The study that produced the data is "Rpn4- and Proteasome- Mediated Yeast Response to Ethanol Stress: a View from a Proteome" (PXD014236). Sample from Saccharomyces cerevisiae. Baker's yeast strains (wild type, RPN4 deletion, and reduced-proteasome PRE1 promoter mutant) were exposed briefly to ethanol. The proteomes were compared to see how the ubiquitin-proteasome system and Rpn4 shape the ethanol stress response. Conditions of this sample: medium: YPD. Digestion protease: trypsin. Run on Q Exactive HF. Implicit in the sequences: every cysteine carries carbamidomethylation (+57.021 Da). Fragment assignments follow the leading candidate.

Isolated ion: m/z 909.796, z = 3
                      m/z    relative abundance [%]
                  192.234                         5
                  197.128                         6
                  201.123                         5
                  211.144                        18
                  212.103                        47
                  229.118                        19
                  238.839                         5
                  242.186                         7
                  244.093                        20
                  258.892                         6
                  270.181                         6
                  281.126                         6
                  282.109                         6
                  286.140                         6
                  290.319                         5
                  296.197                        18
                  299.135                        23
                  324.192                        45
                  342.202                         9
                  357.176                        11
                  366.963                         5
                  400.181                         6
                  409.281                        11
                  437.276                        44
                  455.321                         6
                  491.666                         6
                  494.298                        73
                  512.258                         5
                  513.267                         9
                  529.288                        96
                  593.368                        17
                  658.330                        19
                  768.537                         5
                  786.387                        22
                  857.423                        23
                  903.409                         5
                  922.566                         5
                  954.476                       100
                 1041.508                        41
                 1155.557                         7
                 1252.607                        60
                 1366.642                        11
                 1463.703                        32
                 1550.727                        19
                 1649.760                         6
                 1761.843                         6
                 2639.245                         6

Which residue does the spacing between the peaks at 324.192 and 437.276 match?
The step is 113.084; leucine or isoleucine (L/I) has residue mass 113.084 and matches it.

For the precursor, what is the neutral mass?
That works out to 2726.366 Da: (m/z − 1.00728) × 3.

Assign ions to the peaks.
y4 (529.288) | y5 (658.330) | y6 (786.387) | y7 (857.423) | y8 (954.476) | y9 (1041.508) | y10 (1155.557) | y11 (1252.607) | y12 (1366.642) | y13 (1463.703) | y14 (1550.727) | b3 (324.192) | b4 (437.276) | b5 (494.298) | b6 (593.368) | y4-NH3 (512.258) | y16-NH3 (1761.843) | a2 (197.128) | a3 (296.197) | a4 (409.281) | int DL-CO (201.123) | int PN (212.103) | int DL (229.118) | int QD (244.093) | int VLG (270.181) | int SPN-H2O (281.126) | int SPN (299.135) | int DLL (342.202) | int QDL (357.176) | int GVQD (400.181)

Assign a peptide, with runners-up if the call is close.
- [Gln->pyro-Glu]-QIVLGVQDLLDSPNPNSPAQEPAWR (firm)

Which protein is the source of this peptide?
SUMO-conjugating enzyme UBC9 (UBC9, P50623), residues 111 to 135.

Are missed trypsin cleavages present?
No missed sites.